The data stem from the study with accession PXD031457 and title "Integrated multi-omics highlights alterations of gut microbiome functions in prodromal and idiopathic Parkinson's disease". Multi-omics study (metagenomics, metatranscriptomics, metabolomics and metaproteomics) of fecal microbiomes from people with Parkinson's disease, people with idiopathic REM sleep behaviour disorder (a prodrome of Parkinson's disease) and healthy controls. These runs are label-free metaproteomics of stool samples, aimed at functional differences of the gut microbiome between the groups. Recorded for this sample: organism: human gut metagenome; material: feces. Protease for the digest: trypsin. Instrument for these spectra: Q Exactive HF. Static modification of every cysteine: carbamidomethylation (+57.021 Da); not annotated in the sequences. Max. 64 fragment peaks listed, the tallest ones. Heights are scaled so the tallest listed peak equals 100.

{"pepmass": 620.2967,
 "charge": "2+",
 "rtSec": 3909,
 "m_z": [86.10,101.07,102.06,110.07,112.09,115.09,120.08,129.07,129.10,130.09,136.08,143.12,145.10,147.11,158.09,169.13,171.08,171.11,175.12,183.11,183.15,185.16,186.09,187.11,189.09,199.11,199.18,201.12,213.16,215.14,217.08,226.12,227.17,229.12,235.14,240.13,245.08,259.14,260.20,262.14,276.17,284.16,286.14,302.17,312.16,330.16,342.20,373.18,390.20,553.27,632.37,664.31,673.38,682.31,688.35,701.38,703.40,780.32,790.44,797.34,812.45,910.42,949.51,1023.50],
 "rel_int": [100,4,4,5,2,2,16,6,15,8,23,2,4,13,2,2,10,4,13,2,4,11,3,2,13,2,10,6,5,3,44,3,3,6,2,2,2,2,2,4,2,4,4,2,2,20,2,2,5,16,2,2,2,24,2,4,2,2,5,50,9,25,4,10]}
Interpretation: TDLLDEYNTR (0.99)
Elemental formula: C52H82N14O21
Mass error: +0.8 ppm
Share of listed intensity explained: 70%
Bonds covered: 8 of 9
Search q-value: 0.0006
Observed mass: 1238.579 Da
Order taken from the database: T1-D2
Fragment ions: 86.10 imm(L/I), 797.34 y6, 217.08 b2, 910.42 y7, 682.31 y5, 136.08 imm(Y), 330.16 b3, 553.27 y4, 189.09 a2, 175.12 y1, 199.18 int LL-CO, 1023.50 y8, 201.12 int DL-CO, 229.12 int DL, 390.20 y3, 102.06 imm(E), 227.17 int LL, 276.17 y2, 302.17 a3, 158.09 y1-NH3, 373.18 y3-NH3, 342.20 int DLL, 664.31 y5-H2O, 780.32 y6-NH3, 245.08 int DE, 312.16 b3-H2O, 259.14 y2-NH3, 112.09 imm(R-NH3)